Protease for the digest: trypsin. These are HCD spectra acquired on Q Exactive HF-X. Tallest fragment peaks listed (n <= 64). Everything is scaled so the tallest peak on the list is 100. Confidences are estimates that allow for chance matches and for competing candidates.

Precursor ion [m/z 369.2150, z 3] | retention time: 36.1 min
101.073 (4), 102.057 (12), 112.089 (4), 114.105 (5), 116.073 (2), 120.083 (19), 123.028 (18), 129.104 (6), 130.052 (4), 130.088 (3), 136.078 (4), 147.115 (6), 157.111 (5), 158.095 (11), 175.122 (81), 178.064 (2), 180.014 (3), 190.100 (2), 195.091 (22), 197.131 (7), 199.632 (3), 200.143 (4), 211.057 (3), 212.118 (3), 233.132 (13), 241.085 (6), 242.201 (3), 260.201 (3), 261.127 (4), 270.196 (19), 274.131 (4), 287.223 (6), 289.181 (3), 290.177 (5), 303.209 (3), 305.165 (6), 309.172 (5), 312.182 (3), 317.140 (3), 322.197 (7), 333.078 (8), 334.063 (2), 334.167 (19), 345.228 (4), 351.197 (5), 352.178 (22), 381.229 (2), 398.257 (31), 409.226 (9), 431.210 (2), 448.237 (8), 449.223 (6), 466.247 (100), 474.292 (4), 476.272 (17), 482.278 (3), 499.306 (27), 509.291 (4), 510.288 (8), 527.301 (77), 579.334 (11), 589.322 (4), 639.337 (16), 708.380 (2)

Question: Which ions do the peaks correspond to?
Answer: 175.12 y1 +R | 409.23 y3 +SF | 466.25 y4 +G | 579.33 y5 +I | 708.38 y6 +E | 270.20 b2 +RL | 398.26 b3 +Q | 199.63 b3^2 | 527.30 b4 +E | 157.11 y1-H2O | 158.10 y1-NH3 | 305.17 y2-NH3 | 448.24 y4-H2O | 449.22 y4-NH3 | 381.23 b3-NH3 | 509.29 b4-H2O | 312.18 b5-NH3^2 | 242.20 a2 | 499.31 a4 | 101.07 imm Q | 102.06 imm E | 112.09 imm R-NH3 | 120.08 imm F

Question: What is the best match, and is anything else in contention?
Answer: RLQEIGSFR (confidence 99%)

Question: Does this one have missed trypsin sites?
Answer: The chain stayed uncut after R1, which makes 1.